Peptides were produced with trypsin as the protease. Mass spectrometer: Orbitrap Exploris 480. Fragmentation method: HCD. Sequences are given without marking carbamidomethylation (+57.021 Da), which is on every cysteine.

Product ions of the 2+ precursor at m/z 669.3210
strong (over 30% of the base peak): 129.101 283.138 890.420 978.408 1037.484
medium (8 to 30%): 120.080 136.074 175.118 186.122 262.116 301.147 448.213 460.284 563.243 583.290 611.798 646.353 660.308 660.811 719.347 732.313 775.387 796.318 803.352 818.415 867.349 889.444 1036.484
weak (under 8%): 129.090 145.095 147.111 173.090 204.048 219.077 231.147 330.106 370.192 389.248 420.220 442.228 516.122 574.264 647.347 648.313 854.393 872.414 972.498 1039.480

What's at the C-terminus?
That is arginine (R).

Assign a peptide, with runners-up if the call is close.
N(+0.98)GKFDEGEATLR
Probability: 99%
Alternatives: -

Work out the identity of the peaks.
Imm-F = 120.080; int. AT-CO = 145.095; int. AT = 173.090; y1 = 175.118; int. GK = 186.122; b3-H2O = 283.138; b3 = 301.147; y3 = 389.248; a4 = 420.220; b4 = 448.213; y4 = 460.284; b5 = 563.243; y10++ = 583.290; y11++ = 611.798; y6 = 646.353; precursor-H2O++ = 660.308; precursor-NH3++ = 660.811; y7 = 775.387; y8-H2O = 872.414; y8 = 890.420; y9 = 1037.484

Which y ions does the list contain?
y1, y3, y4, y6, y7, y8, y9, y10 and y11.

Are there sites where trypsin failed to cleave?
The sequence shows 1: after K3.

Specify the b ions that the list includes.
b3, b4 and b5.